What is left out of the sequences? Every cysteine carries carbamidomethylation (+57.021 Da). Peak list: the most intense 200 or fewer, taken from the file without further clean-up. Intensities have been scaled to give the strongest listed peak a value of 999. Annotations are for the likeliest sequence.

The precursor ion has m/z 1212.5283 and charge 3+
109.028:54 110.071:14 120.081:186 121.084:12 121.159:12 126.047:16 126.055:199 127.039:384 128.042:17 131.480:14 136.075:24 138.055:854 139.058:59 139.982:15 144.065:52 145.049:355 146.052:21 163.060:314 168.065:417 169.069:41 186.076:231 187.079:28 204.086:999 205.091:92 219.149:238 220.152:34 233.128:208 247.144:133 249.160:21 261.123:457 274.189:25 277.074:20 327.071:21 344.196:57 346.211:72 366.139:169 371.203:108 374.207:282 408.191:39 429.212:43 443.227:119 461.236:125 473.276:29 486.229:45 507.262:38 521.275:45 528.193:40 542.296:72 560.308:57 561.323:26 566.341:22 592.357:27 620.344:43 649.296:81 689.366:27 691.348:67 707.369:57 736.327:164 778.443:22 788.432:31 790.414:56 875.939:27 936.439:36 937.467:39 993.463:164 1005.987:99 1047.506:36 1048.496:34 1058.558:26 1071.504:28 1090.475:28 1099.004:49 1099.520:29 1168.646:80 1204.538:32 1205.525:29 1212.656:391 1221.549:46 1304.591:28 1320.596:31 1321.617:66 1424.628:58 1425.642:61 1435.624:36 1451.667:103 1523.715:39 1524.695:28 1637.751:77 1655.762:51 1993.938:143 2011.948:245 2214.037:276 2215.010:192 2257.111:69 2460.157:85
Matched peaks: y3 +HSK = 371.203; y4 +D = 486.229; y5 +Y = 649.296; y6 +S = 736.327; y8 +SL = 936.439; y9 +G = 993.463; y11 +NN = 1221.549; y12 +V = 1320.596; y13 +M = 1451.667; y15 +SV = 1637.751; y16^2 +I = 875.939; y18^2 +PY = 1005.987; b2 +VF = 247.144; b3 +P = 344.196; b4 +Y = 507.262; b5 +I = 620.344; b6 +S = 707.369; b8 +VM = 937.467; y10-NH3 = 1090.475; y11-NH3 = 1204.538; y18-NH3 = 1993.938; b6-H2O = 689.366; b7-H2O = 788.432; a2 = 219.149; oxonium HexNAc fragment = 138.055; oxonium HexNAc fragment = 144.065; oxonium HexNAc-2H2O = 168.065; oxonium HexNAc-H2O = 186.076; oxonium HexNAc = 204.086; oxonium HexHexNAc = 366.139; oxonium Hex2HexNAc = 528.193; Y0 = 2257.111; Y1 = 2460.157; internal PY-CO = 233.128; internal PY = 261.123; internal PYI = 374.207; internal FPY = 408.191; internal PYIS = 461.236; internal FPYI = 521.275; internal PYISV = 560.308; internal PYISVM = 691.348; imm. H = 110.071; imm. F = 120.081; imm. Y = 136.075; imm. F iso1 = 121.084; oxonium HexNAc fragment iso1 = 139.058; oxonium HexNAc-2H2O iso1 = 169.069; oxonium HexNAc-H2O iso1 = 187.079; oxonium HexNAc iso1 = 205.091; a2 iso1 = 220.152
Peptide candidates:
#1 VFPYISVMVNN(HexNAc2Hex6)GSLSYDHSK: probable, 90%
Modifications: an N-glycan of composition HexNAc2Hex6 on N11; Chemical formula: C154H239N27O71S; Calculated monoisotopic mass: 3634.5642 Da; Mass error: -0.3 ppm; Intensity explained: 63%; Cleavages seen: 14 of 19; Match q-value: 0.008; Order taken from the database: V1-F2, S13-L14, H18-K20

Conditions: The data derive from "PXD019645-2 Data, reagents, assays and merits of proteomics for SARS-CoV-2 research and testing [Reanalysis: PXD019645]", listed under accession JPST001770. The protein sample was treated with trypsin for digestion. The spectra were recorded on Orbitrap Fusion Lumos.